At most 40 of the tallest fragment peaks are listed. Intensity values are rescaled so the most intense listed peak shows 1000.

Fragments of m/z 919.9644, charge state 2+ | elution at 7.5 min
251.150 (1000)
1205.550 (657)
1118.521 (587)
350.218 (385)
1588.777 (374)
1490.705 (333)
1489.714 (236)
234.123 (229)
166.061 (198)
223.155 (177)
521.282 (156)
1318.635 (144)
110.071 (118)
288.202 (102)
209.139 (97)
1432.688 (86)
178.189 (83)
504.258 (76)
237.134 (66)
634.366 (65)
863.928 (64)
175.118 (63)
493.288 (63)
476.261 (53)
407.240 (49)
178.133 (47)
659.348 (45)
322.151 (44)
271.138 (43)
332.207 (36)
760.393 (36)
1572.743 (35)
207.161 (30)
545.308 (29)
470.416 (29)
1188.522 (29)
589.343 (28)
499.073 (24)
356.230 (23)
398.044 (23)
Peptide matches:
* LHVGNISPTC[Carbamidomethyl]TNQELR [almost certain, 99%]
Modifications: carbamidomethylation on C10; Elemental formula: C76H127N25O26S; Monoisotopic mass: 1837.9105 Da; Error: +2.0 ppm; Intensity explained: 79%; Cleavages seen: 11 of 15; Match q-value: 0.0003; Precursor neutral mass: 1837.914 Da; Residues the ladder does not order: L1-H2, P8-C10, Q13-E14
Fragment annotation:
- imm H, 110.071
- y1, 175.118
- int(HV-CO), 209.139
- a2, 223.155
- int(HV), 237.134
- b2, 251.150
- int(VGN), 271.138
- y2, 288.202
- b3-H2O, 332.207
- b3, 350.218
- b4, 407.240
- a5, 493.288
- b5-NH3, 504.258
- b5, 521.282
- y4, 545.308
- b6, 634.366
- y5, 659.348
- y6, 760.393
- y9, 1118.521
- y10-NH3, 1188.522
- y10, 1205.550
- y11, 1318.635
- y12, 1432.688
- y13, 1489.714
- y14, 1588.777

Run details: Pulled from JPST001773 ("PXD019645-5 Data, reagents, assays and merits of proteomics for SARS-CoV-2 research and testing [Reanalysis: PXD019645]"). Deep-scale proteomes of cell line models used in SARS-CoV-2 research (Calu-3, Caco-2, ACE2-transfected A549, Vero E6) and proteome changes upon viral infection of Vero E6 cells, reanalysed here. Proteolysis was carried out with trypsin. The instrument in this experiment was Orbitrap Fusion Lumos.